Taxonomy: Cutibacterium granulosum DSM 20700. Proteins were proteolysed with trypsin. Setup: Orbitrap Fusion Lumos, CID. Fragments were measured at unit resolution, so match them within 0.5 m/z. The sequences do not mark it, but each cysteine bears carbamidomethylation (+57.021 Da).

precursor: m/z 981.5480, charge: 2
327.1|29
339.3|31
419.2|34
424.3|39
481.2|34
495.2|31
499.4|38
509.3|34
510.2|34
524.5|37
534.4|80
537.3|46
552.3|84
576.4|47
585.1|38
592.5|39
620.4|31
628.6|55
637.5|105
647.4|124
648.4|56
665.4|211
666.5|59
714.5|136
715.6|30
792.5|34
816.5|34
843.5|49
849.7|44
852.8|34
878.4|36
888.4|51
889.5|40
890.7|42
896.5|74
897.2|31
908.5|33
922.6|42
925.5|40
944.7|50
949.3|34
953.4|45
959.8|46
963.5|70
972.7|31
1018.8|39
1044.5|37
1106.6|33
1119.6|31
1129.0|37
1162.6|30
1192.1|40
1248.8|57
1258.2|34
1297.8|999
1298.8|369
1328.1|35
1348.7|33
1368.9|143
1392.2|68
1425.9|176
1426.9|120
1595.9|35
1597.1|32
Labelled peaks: 419.2 is y3, 714.5 is y6, 843.5 is y7, 944.7 is y8, 1297.8 is y12, 1368.9 is y13, 1425.9 is y14, 1595.9 is y16, 424.3 is b5, 537.3 is b6, 665.4 is b8, 890.7 is b11, 1018.8 is b12, 1119.6 is b13, 1248.8 is b14, 576.4 is b7-H2O, 647.4 is b8-H2O, 339.3 is a4, 509.3 is a6, 637.5 is a8, 972.7 is parent-H2O++, 648.4 is b8-H2O iso1, 666.5 is b8 iso1, 715.6 is y6 iso1, 1298.8 is y12 iso1
Call: IGPVGLGAPGAQTEPVVLMR
Estimated probability: 99%
Could also be: -
Mods: none
Theoretical neutral mass: 1961.0768 Da
Error: +2.4 ppm
Bonds covered: 10 of 19
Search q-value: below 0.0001
Taxon: Cutibacterium granulosum
Residues the ladder does not order: I1-V4, P9-A11, P15-V17, L18-R20